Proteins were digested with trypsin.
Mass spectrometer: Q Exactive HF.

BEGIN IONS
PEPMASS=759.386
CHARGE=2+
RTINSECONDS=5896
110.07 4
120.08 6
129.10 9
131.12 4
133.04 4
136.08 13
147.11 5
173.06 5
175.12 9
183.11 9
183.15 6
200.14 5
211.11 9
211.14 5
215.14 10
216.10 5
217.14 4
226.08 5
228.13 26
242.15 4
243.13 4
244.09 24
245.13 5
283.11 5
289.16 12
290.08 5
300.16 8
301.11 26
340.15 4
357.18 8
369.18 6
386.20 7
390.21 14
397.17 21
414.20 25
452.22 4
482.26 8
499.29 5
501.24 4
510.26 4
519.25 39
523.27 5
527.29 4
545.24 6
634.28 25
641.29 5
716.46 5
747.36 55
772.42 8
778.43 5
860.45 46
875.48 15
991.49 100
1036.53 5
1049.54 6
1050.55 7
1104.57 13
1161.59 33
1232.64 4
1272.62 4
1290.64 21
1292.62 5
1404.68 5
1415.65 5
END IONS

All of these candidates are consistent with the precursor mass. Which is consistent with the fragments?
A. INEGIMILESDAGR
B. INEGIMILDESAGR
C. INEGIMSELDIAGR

The answer is B, INEGIMILDESAGR. Per candidate, the matched b and y ions number 13 for A, 15 for B and 11 for C.

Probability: 99%
Annotation:
175.12: y1
200.14: a2
211.11: b2-NH3
216.10: int SAG
217.14: int IM-CO
226.08: int NE-H2O
228.13: b2
244.09: int NE
245.13: int IM
283.11: int NEG-H2O
300.16: int EGI
301.11: int NEG
340.15: b3-NH3
357.18: b3
386.20: a4
390.21: y4
397.17: b4-NH3
414.20: b4
499.29: a5
501.24: y5-H2O
519.25: y5
527.29: b5
634.28: y6
641.29: b6-NH3
747.36: y7
860.45: y8
991.49: y9
1104.57: y10
1161.59: y11
1272.62: y12-H2O
1290.64: y12
1404.68: y13